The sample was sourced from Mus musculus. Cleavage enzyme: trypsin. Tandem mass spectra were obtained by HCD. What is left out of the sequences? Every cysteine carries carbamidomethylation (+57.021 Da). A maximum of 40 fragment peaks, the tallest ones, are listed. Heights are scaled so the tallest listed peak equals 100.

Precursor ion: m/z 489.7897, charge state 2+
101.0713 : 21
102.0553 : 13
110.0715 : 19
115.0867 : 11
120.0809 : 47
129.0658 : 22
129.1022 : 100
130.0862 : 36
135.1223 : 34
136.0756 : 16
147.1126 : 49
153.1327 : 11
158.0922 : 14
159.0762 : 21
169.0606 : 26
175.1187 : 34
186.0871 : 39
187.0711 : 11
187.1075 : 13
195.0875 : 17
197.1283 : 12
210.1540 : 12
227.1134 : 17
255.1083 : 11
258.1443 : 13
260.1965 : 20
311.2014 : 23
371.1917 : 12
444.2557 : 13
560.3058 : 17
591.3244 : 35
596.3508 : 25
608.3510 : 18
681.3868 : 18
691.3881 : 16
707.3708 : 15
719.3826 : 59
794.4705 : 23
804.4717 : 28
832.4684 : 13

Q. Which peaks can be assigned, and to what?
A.
147.1126: y1 +K
260.1965: y2 +L
444.2557: b4
591.3244: b5 +F
719.3826: b6 +Q
832.4684: b7 +L
129.1022: y1-H2O
130.0862: y1-NH3
227.1134: b2-NH3
691.3881: a6
804.4717: a7
101.0713: immonium Q
120.0809: immonium F

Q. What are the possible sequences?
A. SRVTFQLK
ID confidence: 98%

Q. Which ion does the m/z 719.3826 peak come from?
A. The ion b6 accounts for m/z 719.3826: the first 6 residues (SRVTFQ), charge 1+.

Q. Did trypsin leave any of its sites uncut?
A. It contains 1, located after R2.

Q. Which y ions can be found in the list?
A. y1 and y2.

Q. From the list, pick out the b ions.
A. b4, b5, b6 and b7.